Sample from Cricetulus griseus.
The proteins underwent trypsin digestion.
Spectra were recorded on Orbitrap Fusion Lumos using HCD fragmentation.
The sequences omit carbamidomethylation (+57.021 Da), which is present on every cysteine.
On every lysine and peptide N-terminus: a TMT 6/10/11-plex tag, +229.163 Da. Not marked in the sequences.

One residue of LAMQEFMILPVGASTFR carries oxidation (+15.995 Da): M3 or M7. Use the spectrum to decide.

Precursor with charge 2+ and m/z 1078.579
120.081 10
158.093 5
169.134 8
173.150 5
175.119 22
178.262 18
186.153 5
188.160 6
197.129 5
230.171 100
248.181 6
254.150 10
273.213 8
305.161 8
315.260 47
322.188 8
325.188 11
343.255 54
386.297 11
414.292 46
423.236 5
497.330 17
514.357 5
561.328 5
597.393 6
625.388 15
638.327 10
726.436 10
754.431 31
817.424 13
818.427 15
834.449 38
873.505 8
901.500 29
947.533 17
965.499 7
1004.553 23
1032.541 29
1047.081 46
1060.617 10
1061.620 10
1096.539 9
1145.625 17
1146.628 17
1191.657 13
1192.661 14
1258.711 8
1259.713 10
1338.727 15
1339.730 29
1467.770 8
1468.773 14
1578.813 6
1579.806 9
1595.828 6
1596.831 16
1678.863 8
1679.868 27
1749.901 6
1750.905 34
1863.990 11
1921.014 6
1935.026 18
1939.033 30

The site is M3, and the peptide is written LAM[Oxidation]QEFMILPVGASTFR. Looking at b5 at 818.427, y11 at 1191.657 and y12 at 1338.727, the match is with M3, not with M7.

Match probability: 99%
Identified fragments: 175.119 (y1 +R), 322.188 (y2 +F), 423.236 (y3 +T), 638.327 (y6 +GAS), 834.449 (y8 +PV), 947.533 (y9 +L), 1060.617 (y10 +I), 1191.657 (y11 +M), 1338.727 (y12 +F), 1467.770 (y13 +E), 1595.828 (y14 +Q), 343.255 (b1 +L), 414.292 (b2 +A), 561.328 (b3 +M[Oxidation]), 818.427 (b5 +QE), 965.499 (b6 +F), 1096.539 (b7 +M), 158.093 (y1-NH3), 305.161 (y2-NH3), 817.424 (y8-NH3), 1578.813 (y14-NH3), 1678.863 (y15-CH4SO), 1749.901 (y16-CH4SO), 497.330 (b3-CH4SO), 625.388 (b4-CH4SO), 754.431 (b5-CH4SO), 901.500 (b6-CH4SO), 1032.541 (b7-CH4SO), 1145.625 (b8-CH4SO), 1258.711 (b9-CH4SO), 315.260 (a1), 386.297 (a2), 254.150 (int PVG), 325.188 (int PVGA), 120.081 (imm. F), 230.171 (whole tag), 1061.620 (y10 iso1), 1146.628 (b8-CH4SO iso1), 1192.661 (y11 iso1), 1259.713 (b9-CH4SO iso1), 1579.806 (y14-NH3 iso1)